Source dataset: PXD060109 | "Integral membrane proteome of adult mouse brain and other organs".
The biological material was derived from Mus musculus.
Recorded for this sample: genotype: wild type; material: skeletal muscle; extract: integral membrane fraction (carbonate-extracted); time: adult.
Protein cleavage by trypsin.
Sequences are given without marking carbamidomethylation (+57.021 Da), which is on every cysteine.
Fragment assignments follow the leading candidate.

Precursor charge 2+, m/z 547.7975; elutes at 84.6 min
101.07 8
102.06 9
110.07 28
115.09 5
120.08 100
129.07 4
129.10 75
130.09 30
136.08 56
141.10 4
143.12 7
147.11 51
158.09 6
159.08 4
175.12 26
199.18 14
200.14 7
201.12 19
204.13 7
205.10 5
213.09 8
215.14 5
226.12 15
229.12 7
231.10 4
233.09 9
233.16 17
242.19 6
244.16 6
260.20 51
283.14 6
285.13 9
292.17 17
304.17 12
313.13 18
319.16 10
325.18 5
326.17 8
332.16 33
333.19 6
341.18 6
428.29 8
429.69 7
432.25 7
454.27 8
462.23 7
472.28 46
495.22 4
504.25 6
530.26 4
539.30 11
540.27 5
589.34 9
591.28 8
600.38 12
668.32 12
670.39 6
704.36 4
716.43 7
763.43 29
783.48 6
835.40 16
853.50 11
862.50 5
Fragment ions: 147.11 -> y1, 260.20 -> y2, 472.28 -> y4, 600.38 -> y5, 763.43 -> y6, 862.50 -> y7, 233.09 -> b2, 332.16 -> b3, 495.22 -> b4, 835.40 -> b7, 129.10 -> y1-H2O, 130.09 -> y1-NH3, 242.19 -> y2-H2O, 454.27 -> y4-H2O, 205.10 -> a2, 304.17 -> a3, 201.12 -> int DL-CO, 213.09 -> int PD, 229.12 -> int DL, 292.17 -> int YK, 326.17 -> int PDL, 341.18 -> int KPD, 504.25 -> int YKPD, 120.08 -> immonium F, 136.08 -> immonium Y
Top candidate: (+27.99)-GFVYKPDLK
Probability correct: 90%
Mods: formylation on the N-terminus; Chemical formula: C53H79N11O14; Matched intensity: 64%; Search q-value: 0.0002; Order taken from the database: G1-F2, P6-D7